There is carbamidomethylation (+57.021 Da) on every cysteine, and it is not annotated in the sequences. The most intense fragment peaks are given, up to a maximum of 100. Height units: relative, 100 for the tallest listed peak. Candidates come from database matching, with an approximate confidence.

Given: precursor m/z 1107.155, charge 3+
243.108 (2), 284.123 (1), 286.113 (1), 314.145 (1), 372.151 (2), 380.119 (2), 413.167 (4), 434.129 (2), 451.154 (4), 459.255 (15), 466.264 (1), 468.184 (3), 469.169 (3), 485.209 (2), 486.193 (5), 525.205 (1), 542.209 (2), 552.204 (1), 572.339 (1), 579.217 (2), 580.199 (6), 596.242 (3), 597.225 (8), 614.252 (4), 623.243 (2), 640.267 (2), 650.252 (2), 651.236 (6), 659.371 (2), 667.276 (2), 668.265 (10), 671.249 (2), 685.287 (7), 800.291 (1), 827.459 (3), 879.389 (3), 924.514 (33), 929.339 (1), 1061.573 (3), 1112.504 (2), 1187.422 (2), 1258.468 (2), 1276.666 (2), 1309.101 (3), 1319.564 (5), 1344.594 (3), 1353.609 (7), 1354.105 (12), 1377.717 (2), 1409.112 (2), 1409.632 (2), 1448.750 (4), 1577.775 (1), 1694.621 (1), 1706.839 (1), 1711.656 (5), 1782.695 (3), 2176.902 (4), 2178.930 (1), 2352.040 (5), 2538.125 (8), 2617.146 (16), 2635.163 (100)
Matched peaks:
| m/z | ion |
|---|---|
| 459.255 | y4+ |
| 572.339 | y5+ +L |
| 659.371 | y6+ +S |
| 827.459 | y8+ +PA |
| 924.514 | y9+ +P |
| 1061.573 | y10+ +H |
| 1276.666 | y12+ +NT |
| 1377.717 | y13+ +T |
| 1448.750 | y14+ +A |
| 1577.775 | y15+ +E |
| 1706.839 | y16+ +E |
| 2352.040 | y21+ |
| 2538.125 | y23+ +GE |
| 2635.163 | y24+ +P |
| 1353.609 | y25++ +A |
| 372.151 | b4+ |
| 486.193 | b5+ +N |
| 614.252 | b6+ +Q |
| 685.287 | b7+ +A |
| 2617.146 | y24-H2O+ |
| 1344.594 | y25-H2O++ |
| 1409.112 | y26-NH3++ |
| 468.184 | b5-H2O+ |
| 469.169 | b5-NH3+ |
| 596.242 | b6-H2O+ |
| 597.225 | b6-NH3+ |
| 667.276 | b7-H2O+ |
| 668.265 | b7-NH3+ |
| 243.108 | internal NQ |
| 284.123 | internal PGE |
| 286.113 | internal GNN |
| 314.145 | internal NQA |
| 413.167 | internal PGEE |
| 466.264 | internal PPASL |
| 542.209 | internal PGEEE |
| 671.249 | internal PGEEEE |
| 1354.105 | y25++ iso1 |
Best candidate: AEGNNQAPGEEEEEEEEATNTHPPASLPSQK - 99%
Modified residues: none | Chemical formula: C135H207N39O59 | Calculated monoisotopic mass: 3318.4396 Da | Cleavages seen: 17 of 30 | Protein's organism: Homo sapiens | Residues the ladder does not order: A1-N4, G9-E10, N20-T21, P24-A25, P28-K31

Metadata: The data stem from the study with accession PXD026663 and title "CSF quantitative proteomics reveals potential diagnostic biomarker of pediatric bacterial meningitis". In terms of species, the sample is from Homo sapiens. The peptides come from proteins digested with trypsin. Instrument of acquisition: Q Exactive. Peaks come from MaxQuant's processed lists, in which most multiply charged fragments are given as 1+.